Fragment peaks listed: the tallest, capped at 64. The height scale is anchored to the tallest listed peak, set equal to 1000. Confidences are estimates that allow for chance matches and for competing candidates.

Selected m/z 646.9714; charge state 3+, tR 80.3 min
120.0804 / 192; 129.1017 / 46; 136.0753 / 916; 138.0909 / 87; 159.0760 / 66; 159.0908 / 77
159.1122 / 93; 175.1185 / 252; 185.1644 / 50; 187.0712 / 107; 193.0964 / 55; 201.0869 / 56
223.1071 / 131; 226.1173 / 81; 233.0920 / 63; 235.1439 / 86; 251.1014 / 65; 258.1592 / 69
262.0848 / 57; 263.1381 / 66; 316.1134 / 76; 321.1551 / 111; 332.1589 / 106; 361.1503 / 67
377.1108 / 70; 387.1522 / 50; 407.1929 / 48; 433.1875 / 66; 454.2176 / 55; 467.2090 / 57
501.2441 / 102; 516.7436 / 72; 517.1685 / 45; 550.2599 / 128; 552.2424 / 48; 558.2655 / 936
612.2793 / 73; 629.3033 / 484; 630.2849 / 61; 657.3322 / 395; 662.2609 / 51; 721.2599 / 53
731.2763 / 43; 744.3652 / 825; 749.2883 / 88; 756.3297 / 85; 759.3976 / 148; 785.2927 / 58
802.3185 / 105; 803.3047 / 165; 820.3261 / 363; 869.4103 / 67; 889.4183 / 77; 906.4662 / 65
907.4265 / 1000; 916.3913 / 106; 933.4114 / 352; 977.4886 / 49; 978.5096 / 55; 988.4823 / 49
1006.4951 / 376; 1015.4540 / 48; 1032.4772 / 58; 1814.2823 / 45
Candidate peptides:
* WVM[+15.9949]NDSAIVYSVGYYR: 0.99
Mods: oxidation on M3
Chemical formula: C89H127N21O26S
Error: -3.0 ppm
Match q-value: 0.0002
Protein match: Uncharacterized protein (NVIE_015150, A0A060HKG3)
Position in protein: 290-305
Species: Nitrososphaera viennensis
Order not shown by the fragments: W1-M3, N4-D5
Labelled peaks: 907.4265: y7, 558.2655: y4, 136.0753: immonium Y, 744.3652: y6, 657.3322: y5, 1006.4951: y8, 820.3261: b7, 933.4114: b8, 175.1185: y1, 803.3047: b7-17, 223.1071: int(YS-28), 321.1551: y2-17, 916.3913: b8-17, 802.3185: b7-18, 501.2441: y3, 749.2883: b6, 235.1439: int(VY-28), 756.3297: b7-64, 159.0908: immonium W, 889.4183: y7-18, 377.1108: int(M[+15.9949]ND), 258.1592: a2, 361.1503: int(VM[+15.9949]N), 869.4103: b8-64, 433.1875: b3, 263.1381: int(VY), 159.0760: int(SA), 251.1014: int(YS), 233.0920: int(YS-18), 1032.4772: b9, 262.0848: int(M[+15.9949]N), 454.2176: y7^2+, 662.2609: b5, 988.4823: y8-18, 1015.4540: b9-17, 407.1929: int(YSVG), 731.2763: b6-18

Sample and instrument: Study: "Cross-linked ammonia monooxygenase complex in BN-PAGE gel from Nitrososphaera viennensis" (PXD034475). In terms of species, the sample is from Nitrososphaera viennensis EN76. Experimental condition: strain: EN76; material: membrane protein complex (ammonia monooxygenase band); treatment: DSSO cross-linking; medium: freshwater medium with ammonium chloride and pyruvate, continuous culture; extract: DDM membrane extract, BN-PAGE band 7. Digestion was done with trypsin. Instrument: Q Exactive HF (fragmentation by HCD).